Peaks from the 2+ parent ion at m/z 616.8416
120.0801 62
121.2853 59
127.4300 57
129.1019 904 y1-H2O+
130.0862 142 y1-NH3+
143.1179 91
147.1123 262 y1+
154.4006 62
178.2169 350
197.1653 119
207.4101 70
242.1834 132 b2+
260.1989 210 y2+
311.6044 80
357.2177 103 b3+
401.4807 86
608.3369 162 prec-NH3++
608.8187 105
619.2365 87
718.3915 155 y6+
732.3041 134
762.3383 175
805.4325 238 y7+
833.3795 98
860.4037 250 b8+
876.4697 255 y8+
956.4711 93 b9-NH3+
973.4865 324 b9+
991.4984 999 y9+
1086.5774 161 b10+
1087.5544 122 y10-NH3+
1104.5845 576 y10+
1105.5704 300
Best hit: KLDASSEELLK
Match confidence: confident, 99%
Also possible: -
Elemental formula: C53H93N13O20
Error: +2.2 ppm
Matched intensity: 72%
Cleavages seen: 8 of 10
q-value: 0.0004
Observed mass: 1231.669 Da

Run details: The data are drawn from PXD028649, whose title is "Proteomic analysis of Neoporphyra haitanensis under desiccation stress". The sample under study is from Pyropia haitanensis. Conditions of this sample: material: thalli; treatment: desiccation to 5% relative water content. Protease: trypsin. The fragmentation method was HCD, and the measurements were made on Orbitrap Fusion Lumos.